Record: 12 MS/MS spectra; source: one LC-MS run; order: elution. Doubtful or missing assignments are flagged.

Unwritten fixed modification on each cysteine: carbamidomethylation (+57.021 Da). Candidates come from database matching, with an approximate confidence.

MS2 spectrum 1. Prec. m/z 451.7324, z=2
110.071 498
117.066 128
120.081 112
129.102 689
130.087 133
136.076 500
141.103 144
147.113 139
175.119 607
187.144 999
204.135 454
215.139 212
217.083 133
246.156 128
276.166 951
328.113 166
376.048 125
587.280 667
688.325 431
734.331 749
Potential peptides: unknown

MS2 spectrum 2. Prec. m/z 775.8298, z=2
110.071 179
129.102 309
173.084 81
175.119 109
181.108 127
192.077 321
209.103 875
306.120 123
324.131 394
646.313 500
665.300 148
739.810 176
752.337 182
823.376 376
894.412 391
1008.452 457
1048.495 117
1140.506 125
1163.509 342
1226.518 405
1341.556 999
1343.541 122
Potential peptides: unknown

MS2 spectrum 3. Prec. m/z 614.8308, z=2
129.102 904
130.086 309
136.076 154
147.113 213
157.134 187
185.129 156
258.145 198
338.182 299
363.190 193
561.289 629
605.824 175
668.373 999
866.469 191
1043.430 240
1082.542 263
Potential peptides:
1) RVPSVEPTSEK, probable
Annotation: 147.11 is y1+, 363.19 is y3+, 561.29 is y5+, 668.37 is b6+, 866.47 is b8+, 1082.54 is b10+, 129.10 is y1-H2O+, 130.09 is y1-NH3+, 258.15 is y2-H2O+, 605.82 is parent-H2O++

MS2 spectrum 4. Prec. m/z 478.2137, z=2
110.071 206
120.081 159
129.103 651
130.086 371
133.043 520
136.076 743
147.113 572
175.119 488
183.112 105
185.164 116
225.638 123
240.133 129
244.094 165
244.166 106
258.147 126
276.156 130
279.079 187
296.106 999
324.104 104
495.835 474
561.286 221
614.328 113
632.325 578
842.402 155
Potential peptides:
1) CYAGDLEK, probable
Annotation: 147.11 is y1+, 276.16 is y2+, 561.29 is y5+, 632.33 is y6+, 324.10 is b2+, 129.10 is y1-H2O+, 130.09 is y1-NH3+, 258.15 is y2-H2O+, 133.04 is a1+, 296.11 is a2+, 244.09 is internal-AGD, 136.08 is Imm-Y

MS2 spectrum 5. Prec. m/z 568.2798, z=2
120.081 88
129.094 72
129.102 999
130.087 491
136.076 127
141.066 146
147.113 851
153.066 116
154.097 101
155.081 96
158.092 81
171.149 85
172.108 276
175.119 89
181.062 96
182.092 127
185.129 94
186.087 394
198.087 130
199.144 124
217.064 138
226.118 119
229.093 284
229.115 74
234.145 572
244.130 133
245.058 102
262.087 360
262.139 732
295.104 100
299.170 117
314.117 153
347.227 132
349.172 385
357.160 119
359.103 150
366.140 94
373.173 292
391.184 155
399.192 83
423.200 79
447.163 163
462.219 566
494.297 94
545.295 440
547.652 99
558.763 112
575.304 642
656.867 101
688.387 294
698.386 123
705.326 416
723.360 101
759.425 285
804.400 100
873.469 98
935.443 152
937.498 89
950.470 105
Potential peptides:
1) M[+15.9949]NNAILAEDK selected as M+1, probable
Annotation: 147.11 is y1+, 262.14 is y2+, 391.18 is y3+, 462.22 is y4+, 575.30 is y5+, 688.39 is y6+, 759.43 is y7+, 873.47 is y8+, 262.09 is b2+, 447.16 is b4+, 129.10 is y1-H2O+, 130.09 is y1-NH3+, 244.13 is y2-H2O+, 373.17 is y3-H2O+, 198.09 is b2-CH4SO+, 245.06 is b2-NH3+, 359.10 is b3-NH3+, 158.09 is internal-NA-CO, 185.13 is internal-AI, 186.09 is internal-NA, 229.09 is internal-NN, 299.17 is internal-NAI

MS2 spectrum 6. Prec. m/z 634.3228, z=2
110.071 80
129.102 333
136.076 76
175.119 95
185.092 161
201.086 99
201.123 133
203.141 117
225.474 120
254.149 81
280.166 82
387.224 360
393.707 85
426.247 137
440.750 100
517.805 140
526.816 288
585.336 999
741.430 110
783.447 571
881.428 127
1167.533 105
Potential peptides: no peptide assigned

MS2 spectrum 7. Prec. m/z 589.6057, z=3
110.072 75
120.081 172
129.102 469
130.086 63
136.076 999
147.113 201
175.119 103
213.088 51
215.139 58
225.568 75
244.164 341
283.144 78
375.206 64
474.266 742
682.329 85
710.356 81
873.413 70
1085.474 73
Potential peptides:
1) YFKENPDYNNTAYK, probable
Annotation: 147.11 is y1+, 710.36 is y6+, 873.41 is y7+, 1085.47 is y9+, 682.33 is b5+, 129.10 is y1-H2O+, 130.09 is y1-NH3+, 283.14 is a2+, 213.09 is internal-PD, 120.08 is Imm-F, 136.08 is Imm-Y

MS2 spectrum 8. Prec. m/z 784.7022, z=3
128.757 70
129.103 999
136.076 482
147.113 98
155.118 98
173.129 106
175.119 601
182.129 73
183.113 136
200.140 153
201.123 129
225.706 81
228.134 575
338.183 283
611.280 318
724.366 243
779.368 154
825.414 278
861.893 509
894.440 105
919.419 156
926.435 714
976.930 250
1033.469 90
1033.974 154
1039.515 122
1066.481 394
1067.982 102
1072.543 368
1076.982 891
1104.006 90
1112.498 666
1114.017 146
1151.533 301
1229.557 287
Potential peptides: no peptide assigned

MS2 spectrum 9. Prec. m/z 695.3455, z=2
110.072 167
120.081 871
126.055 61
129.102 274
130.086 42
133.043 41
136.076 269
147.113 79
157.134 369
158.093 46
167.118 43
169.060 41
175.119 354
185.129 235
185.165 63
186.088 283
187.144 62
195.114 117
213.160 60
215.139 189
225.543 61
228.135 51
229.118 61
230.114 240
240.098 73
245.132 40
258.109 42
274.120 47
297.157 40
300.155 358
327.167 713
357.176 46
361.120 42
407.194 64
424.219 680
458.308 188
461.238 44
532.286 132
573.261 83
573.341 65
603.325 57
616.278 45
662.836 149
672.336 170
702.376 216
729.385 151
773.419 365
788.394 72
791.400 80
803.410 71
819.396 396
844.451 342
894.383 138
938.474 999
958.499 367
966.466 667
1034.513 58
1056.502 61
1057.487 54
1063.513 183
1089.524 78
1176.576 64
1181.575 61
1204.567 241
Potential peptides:
1) ALDMNAAEDAIVR selected as M+1, probable
Annotation: 175.12 is y1+, 458.31 is y4+, 573.34 is y5+, 702.38 is y6+, 773.42 is y7+, 844.45 is y8+, 958.50 is y9+, 1089.52 is y10+, 1204.57 is y11+, 185.13 is b2+, 300.16 is b3+, 616.28 is b6+, 158.09 is y1-NH3+, 167.12 is b2-H2O+, 157.13 is a2+, 361.12 is internal-DMN

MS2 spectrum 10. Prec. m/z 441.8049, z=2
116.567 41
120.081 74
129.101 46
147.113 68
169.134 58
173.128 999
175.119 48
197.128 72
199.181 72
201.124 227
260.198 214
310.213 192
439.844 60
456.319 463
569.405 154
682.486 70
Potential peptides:
1) SLILPVLK, probable
Annotation: 147.11 is y1+, 260.20 is y2+, 456.32 is y4+, 569.41 is y5+, 682.49 is y6+, 201.12 is b2+, 129.10 is y1-H2O+, 173.13 is a2+, 169.13 is internal-PV-CO, 197.13 is internal-PV, 310.21 is internal-LPV

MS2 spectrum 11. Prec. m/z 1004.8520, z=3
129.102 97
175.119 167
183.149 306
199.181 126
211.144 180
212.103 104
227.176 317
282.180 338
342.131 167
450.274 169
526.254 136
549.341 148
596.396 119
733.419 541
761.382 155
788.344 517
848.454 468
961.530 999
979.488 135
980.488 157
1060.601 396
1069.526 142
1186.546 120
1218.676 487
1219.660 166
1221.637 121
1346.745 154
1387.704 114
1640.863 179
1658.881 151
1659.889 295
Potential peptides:
1) VSVPIAPEDLAFDPNTGAGTVIDSGTVITR, probable
Annotation: 175.12 is y1+, 733.42 is y7+, 848.45 is y8+, 961.53 is y9+, 1060.60 is y10+, 1218.68 is y12+, 1346.75 is y14+, 1658.88 is y17+, 1640.86 is y17-H2O+, 549.34 is b6-H2O+, 1221.64 is b12-H2O+, 183.15 is internal-PI-CO, 211.14 is internal-PI, 212.10 is internal-PN, 282.18 is internal-PIA, 342.13 is internal-PED, 526.25 is internal-PEDLA, 1659.89 is y17+ isotope

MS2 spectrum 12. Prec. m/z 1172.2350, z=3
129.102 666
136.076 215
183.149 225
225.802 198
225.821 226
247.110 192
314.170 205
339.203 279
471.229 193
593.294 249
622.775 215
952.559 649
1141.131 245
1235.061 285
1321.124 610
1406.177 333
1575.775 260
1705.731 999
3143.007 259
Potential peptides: no confident match

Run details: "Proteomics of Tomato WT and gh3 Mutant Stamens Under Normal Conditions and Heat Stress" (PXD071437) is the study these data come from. Organism(s): Solanum lycopersicum. Sample details: strain: Micro-Tom; material: stamens from 10 mm floral buds. The proteins had been digested by trypsin. For these measurements the instrument was Q Exactive.